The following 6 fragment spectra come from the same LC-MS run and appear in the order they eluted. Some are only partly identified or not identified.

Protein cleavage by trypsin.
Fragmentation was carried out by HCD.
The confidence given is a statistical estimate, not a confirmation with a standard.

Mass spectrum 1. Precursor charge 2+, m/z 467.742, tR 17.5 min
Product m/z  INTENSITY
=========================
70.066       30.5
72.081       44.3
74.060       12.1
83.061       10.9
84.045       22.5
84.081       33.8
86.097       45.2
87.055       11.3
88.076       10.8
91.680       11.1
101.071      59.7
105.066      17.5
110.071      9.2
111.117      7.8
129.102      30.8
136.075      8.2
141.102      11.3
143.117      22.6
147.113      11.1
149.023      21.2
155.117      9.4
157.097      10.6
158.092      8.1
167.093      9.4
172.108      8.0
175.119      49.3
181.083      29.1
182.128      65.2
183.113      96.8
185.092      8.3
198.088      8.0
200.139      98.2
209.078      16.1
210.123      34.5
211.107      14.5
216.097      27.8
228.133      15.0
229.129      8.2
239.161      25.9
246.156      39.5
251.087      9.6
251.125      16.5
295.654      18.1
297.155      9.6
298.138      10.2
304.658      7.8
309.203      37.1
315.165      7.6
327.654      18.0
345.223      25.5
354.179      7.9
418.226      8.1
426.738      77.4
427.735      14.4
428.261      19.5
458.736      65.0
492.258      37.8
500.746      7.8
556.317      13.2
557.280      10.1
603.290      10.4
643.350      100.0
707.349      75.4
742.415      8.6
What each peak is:
mz,ion
175.119,y1
246.156,y2
345.223,y3
492.258,y4
707.349,y6
354.179,y6^2
228.133,b2
315.165,b3
158.092,y1-NH3
229.129,y2-NH3
428.261,y4-CH4SO
556.317,y5-CH4SO
603.290,y5-NH3
643.350,y6-CH4SO
742.415,y7-CH4SO
210.123,b2-H2O
211.107,b2-NH3
297.155,b3-H2O
298.138,b3-NH3
101.071,a1
200.139,a2
458.736,prec-H2O^2
72.081,Imm-V
84.045,Imm-Q-NH3
Call: QVSQM[Oxidation]VAR, probability 0.99
Intensity explained: 48%
Measured neutral mass: 933.469 Da

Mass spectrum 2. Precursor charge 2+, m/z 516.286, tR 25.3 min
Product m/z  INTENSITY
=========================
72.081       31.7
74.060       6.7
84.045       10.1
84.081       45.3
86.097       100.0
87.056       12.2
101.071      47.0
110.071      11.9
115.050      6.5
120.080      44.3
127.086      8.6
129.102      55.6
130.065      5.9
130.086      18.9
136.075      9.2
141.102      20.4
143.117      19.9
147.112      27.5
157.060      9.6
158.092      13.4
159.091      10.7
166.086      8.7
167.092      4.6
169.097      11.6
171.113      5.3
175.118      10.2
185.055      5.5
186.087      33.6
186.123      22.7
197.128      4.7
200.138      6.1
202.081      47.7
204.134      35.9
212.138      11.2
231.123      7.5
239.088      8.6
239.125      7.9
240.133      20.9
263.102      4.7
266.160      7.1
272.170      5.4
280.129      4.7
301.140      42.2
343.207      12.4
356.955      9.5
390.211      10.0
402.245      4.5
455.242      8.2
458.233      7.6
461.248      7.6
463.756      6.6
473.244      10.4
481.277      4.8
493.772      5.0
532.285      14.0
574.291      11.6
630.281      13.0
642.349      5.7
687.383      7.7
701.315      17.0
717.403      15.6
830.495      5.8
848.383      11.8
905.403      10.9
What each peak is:
mz,ion
147.112,y1
204.134,y2
390.211,y3
461.248,y4
532.285,y5
717.403,y6
202.081,b2
642.349,b6
129.102,y1-H2O
130.086,y1-NH3
186.123,y2-H2O
185.055,b2-NH3
84.081,Imm-K-NH3
86.097,Imm-L/I
87.056,Imm-N
159.091,Imm-W
Call: SNIK[Carbamidomethyl]AAWGK, probability 0.90
Intensity explained: 42%
Measured neutral mass: 1030.557 Da

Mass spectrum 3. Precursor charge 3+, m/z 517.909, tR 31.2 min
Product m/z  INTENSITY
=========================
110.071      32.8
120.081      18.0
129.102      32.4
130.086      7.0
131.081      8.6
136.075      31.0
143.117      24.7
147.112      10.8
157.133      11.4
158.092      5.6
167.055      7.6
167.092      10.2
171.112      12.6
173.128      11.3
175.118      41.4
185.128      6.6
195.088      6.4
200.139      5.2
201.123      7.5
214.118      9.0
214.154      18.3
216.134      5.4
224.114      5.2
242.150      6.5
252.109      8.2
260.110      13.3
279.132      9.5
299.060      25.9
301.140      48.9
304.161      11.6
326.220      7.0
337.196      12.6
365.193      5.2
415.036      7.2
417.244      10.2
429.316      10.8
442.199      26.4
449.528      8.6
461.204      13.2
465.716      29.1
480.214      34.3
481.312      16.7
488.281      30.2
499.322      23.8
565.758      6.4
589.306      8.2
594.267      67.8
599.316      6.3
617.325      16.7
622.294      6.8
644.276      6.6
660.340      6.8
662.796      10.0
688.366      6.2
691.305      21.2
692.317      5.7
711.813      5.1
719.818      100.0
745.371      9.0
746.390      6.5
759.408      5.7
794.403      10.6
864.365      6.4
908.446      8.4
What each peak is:
mz,ion
175.118,y1
304.161,y2
417.244,y3
488.281,y4
617.325,y5
688.366,y6
908.446,y8
565.758,y10^2
594.267,y11^2
662.796,y12^2
442.199,y12^3
691.305,y13^2
461.204,y13^3
719.818,y14^2
480.214,y14^3
171.112,b2
365.193,b4
644.276,b7
864.365,b9
158.092,y1-NH3
599.316,y5-H2O
143.117,a2
200.139,a3
337.196,a4
157.133,int AL-CO
167.092,int GH-CO
185.128,int AL
195.088,int GH
252.109,int GGH
110.071,Imm-H
136.075,Imm-Y
Call: IGGHGAEYGAEALER and a sodium ion in place of a proton (+21.982 Da), position not fixed by the fragments, probability 0.90
Measured neutral mass: 1550.705 Da

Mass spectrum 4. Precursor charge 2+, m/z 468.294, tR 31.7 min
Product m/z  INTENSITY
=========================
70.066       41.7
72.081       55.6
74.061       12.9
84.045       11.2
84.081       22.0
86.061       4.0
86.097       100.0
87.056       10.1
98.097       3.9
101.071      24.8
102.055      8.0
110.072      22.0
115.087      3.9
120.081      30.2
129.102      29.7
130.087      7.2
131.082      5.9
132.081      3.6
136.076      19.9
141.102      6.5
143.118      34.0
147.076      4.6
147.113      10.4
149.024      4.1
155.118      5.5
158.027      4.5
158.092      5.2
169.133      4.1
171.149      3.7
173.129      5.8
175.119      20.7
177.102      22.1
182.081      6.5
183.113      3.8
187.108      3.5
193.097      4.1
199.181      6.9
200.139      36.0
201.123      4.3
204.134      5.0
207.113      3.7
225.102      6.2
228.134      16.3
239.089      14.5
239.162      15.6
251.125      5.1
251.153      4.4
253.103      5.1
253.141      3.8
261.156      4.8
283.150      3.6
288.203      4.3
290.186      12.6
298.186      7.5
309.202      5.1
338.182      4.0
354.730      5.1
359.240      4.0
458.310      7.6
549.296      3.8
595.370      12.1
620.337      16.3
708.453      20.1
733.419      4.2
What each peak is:
mz,ion
175.119,y1
288.203,y2
359.240,y3
458.310,y4
595.370,y5
298.186,y5^2
708.453,y6
354.730,y6^2
228.134,b2
158.092,y1-NH3
101.071,a1
200.139,a2
72.081,Imm-V
86.097,Imm-L/I
110.072,Imm-H
Call: [Carbamidomethyl]-AVLHVALR, probability 0.65
Measured neutral mass: 934.573 Da

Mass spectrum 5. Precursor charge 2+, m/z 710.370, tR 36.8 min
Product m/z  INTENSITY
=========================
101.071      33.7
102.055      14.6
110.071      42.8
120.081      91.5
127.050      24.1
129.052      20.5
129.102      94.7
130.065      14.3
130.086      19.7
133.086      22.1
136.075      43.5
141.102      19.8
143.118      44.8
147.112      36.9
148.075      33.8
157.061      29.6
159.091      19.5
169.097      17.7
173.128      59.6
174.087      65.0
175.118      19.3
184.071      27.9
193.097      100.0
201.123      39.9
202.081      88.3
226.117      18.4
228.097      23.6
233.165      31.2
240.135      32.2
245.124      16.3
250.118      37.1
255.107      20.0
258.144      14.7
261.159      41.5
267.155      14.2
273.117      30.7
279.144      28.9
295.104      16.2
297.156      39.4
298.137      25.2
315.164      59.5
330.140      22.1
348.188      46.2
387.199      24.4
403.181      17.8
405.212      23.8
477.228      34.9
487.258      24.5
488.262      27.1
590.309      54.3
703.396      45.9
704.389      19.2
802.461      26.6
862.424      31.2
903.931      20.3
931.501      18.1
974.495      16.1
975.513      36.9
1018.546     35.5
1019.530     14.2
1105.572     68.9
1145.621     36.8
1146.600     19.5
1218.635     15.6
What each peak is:
mz,ion
147.112,y1
348.188,y3
477.228,y4
590.309,y5
703.396,y6
802.461,y7
931.501,y8
1018.546,y9
1105.572,y10
1218.635,y11
202.081,b2
315.164,b3
129.102,y1-H2O
130.086,y1-NH3
184.071,b2-H2O
297.156,b3-H2O
298.137,b3-NH3
174.087,a2
403.181,int SSEV
102.055,Imm-E
Call: NSLSSEVILENSK, probability 0.99
Intensity explained: 39%
Measured neutral mass: 1418.725 Da

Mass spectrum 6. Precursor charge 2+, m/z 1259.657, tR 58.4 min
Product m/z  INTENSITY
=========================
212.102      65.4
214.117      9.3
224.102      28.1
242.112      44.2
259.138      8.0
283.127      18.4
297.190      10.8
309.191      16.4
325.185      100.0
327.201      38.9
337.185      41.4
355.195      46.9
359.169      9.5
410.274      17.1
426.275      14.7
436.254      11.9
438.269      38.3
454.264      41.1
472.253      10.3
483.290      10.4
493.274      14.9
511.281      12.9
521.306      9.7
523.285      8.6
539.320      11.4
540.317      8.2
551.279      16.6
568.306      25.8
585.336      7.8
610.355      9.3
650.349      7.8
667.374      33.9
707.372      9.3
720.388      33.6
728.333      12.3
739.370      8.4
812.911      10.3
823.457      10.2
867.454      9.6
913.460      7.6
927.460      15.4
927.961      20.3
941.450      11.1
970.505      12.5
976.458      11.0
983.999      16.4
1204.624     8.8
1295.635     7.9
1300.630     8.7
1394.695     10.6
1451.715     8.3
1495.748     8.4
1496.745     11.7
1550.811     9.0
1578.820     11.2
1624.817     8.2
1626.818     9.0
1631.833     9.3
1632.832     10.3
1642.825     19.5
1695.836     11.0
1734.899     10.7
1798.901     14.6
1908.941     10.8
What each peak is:
mz,ion
283.127,y2
720.388,y6
867.454,y7
1204.624,y10
1695.836,y15
1908.941,y17
511.281,b6
610.355,b7
823.457,b9
1451.715,b15
1550.811,b16
1798.901,b18
1631.833,y15-CH4SO
493.274,b6-H2O
707.372,b8-NH3
1734.899,b18-CH4SO
483.290,a6
1632.832,y15-CH4SO isotope
Call: GVPGSIVNVSSM[Oxidation]VAHVTFPNLITY, probability 0.90
Intensity explained: 20%
Measured neutral mass: 2517.299 Da